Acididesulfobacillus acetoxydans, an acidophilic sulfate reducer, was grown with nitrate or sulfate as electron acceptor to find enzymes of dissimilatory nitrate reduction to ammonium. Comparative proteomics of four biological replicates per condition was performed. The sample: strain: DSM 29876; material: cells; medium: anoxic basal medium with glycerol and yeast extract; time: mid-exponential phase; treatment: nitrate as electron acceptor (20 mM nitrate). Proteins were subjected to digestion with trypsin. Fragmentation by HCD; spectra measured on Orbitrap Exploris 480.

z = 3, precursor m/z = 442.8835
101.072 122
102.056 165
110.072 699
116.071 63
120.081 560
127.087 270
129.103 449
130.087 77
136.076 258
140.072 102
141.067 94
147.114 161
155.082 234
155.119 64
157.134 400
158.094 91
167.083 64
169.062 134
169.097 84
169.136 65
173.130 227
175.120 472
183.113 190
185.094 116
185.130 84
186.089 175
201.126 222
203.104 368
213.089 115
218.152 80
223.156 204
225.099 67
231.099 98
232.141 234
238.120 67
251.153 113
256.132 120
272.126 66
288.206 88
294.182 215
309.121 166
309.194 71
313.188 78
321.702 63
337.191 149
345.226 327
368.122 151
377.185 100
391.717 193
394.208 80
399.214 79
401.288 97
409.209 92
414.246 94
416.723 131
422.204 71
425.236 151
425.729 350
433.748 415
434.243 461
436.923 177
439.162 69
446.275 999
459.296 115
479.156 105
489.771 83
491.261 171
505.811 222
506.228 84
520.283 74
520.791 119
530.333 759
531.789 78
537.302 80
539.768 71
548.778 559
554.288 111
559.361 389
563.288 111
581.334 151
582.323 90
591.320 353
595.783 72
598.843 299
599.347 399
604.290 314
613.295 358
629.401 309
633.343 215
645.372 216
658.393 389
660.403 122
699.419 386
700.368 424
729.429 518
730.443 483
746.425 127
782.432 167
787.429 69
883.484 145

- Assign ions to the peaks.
  y1 +R at 175.12, y2 +L at 288.21, y3 +L at 401.29, y4 +E at 530.33, y5 +Q at 658.39, y6 +A at 729.43, y7^2+ +H at 433.75, y8^2+ +D at 491.26, y9^2+ +D at 548.78, y10^2+ +E at 613.30, b2 +TE at 231.10, y1-NH3 at 158.09, y7-NH3^2+ at 425.24, y9-H2O^2+ at 539.77, y10-H2O^2+ at 604.29, b2-H2O at 213.09, a2 at 203.10, int. DDH at 368.12, int. DDHA at 439.16, Imm-Q at 101.07, Imm-E at 102.06, Imm-H at 110.07

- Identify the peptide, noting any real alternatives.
  - TEDDHAQELLR, 99%

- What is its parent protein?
  Pyridoxamine 5'-phosphate oxidase (DEACI_1155, A0A8S0WWX2), residues 12 to 22.

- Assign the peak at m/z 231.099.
  The ion b2 accounts for m/z 231.099: the first 2 residues (TE), charge 1+.

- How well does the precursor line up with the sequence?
  Referenced to the computed m/z of 442.8810, the error is +5.7 ppm.